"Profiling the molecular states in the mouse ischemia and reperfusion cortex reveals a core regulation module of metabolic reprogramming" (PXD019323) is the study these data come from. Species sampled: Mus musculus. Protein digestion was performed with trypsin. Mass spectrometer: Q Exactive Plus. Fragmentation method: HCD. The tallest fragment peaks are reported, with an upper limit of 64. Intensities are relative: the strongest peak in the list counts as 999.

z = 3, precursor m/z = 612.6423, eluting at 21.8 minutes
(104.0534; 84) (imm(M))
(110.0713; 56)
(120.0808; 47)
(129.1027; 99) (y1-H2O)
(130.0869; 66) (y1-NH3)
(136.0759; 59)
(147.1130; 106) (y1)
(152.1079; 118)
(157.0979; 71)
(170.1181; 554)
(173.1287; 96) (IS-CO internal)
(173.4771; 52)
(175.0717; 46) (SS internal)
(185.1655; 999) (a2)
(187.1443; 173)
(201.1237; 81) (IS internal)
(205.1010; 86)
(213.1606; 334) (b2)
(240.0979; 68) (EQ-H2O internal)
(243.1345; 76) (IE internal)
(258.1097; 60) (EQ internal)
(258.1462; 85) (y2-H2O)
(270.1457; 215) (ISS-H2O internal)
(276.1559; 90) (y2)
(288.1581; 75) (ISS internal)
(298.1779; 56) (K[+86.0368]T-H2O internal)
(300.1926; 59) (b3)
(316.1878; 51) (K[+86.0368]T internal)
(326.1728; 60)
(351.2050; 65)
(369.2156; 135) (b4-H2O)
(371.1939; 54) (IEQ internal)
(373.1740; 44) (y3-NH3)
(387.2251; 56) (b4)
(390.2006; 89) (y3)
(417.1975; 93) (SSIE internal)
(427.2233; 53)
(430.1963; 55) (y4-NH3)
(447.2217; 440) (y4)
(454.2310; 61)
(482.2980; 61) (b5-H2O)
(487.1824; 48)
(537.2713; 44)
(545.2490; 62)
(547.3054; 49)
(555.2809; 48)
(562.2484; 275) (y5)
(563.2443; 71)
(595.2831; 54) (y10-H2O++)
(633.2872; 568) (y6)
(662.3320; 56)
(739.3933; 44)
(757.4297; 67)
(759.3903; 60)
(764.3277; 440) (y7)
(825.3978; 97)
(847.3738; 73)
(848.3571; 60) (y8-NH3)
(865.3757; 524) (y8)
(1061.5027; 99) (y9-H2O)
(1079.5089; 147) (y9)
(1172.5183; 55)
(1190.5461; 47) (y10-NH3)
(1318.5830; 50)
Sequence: VISSIEQK[+86.0368]TMADGNEK (prob. 90%)
Molecular formula: C76H130N20O30S
Monoisotopic mass: 1834.8982 Da
Precursor error: +3.7 ppm
Matched intensity: 72%
Bonds covered: 12 of 15
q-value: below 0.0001
Measured neutral mass: 1834.905 Da
Stretches of unproven order: V1-I2, I5-Q7